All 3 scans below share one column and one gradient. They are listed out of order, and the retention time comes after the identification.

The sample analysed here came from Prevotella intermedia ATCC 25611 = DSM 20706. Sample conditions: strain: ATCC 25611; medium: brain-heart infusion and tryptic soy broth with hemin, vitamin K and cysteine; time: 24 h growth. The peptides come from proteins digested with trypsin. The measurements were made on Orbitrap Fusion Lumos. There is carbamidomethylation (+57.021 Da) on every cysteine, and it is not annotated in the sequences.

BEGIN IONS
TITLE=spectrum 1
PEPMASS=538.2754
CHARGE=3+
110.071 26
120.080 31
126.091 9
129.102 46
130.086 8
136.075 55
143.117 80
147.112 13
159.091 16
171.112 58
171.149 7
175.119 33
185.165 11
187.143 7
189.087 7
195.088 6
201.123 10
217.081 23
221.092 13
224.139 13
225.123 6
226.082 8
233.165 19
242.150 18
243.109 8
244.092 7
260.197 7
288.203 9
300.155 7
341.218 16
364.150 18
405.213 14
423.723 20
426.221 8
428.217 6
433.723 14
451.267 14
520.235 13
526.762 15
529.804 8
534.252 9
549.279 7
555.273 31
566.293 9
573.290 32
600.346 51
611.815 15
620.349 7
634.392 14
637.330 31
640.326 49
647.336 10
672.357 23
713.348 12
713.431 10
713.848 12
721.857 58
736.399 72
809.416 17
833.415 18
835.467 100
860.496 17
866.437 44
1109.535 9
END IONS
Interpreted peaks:
* 110.071 = immonium H
* 120.080 = immonium F
* 136.075 = immonium Y
* 143.117 = a2
* 159.091 = immonium W
* 171.112 = b2
* 175.119 = y1
* 195.088 = internal GH
* 221.092 = internal YG
* 405.213 = y6(2+)
* 426.221 = y3
* 433.723 = y7(2+)
* 526.762 = y8(2+)
* 555.273 = y9(2+)
* 573.290 = y4
* 611.815 = y10(2+)
* 640.326 = y11(2+)
* 672.357 = y5
* 713.348 = y12-NH3(2+)
* 713.848 = y12-NH3(2+) isotope
* 721.857 = y12(2+)
* 809.416 = y6
* 866.437 = y7
* 1109.535 = y9
Assignment: AVYGLGWGHVFNHR, 99%
Recorded at 35.1 min

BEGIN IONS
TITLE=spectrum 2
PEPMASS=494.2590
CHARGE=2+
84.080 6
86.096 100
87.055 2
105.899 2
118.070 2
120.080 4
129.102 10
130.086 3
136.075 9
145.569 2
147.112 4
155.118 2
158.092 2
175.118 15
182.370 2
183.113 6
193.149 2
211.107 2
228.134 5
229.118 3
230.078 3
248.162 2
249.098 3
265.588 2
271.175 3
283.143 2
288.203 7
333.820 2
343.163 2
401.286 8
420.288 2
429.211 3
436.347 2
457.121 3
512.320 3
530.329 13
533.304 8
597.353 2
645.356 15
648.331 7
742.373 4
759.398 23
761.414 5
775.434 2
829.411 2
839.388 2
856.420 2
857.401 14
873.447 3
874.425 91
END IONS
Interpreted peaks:
* 86.096 = immonium L/I
* 87.055 = immonium N
* 158.092 = y1-NH3
* 175.118 = y1
* 211.107 = b2-H2O
* 229.118 = b2
* 230.078 = internal N(deam)N
* 271.175 = y2-NH3
* 288.203 = y2
* 343.163 = b3
* 401.286 = y3
* 512.320 = y4-H2O
* 530.329 = y4
* 645.356 = y5
* 742.373 = y6-NH3
* 759.398 = y6
* 856.420 = y7-H2O
* 857.401 = y7-NH3
* 874.425 = y7
Assignment: IN(deam)NDELLR, 95%
Recorded at 31.6 min

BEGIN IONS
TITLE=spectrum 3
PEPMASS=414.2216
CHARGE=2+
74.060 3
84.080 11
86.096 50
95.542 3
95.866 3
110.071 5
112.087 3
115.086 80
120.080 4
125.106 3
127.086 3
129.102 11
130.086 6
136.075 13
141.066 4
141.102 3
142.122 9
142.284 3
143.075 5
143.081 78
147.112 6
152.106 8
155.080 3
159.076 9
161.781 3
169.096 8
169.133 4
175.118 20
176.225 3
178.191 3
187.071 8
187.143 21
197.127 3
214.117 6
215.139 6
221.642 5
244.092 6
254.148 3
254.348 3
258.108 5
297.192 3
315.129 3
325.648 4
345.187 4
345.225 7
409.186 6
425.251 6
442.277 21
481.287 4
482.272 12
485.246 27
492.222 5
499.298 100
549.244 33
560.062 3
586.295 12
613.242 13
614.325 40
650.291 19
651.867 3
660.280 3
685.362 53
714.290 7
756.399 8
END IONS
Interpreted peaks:
* 86.096 = immonium L/I
* 112.087 = immonium R-NH3
* 115.086 = a2
* 127.086 = internal GP-CO
* 143.081 = b2
* 155.080 = internal GP
* 159.076 = internal AD-CO
* 175.118 = y1
* 187.071 = internal AD
* 214.117 = b3
* 221.642 = y4(2+)
* 244.092 = internal ADG
* 258.108 = internal AAD
* 315.129 = internal AADG
* 345.225 = y3
* 425.251 = y4-NH3
* 442.277 = y4
* 482.272 = y5-NH3
* 499.298 = y5
* 614.325 = y6
* 685.362 = y7
* 756.399 = y8
Assignment: AAADGPGIR, 99%
Recorded at 20.8 min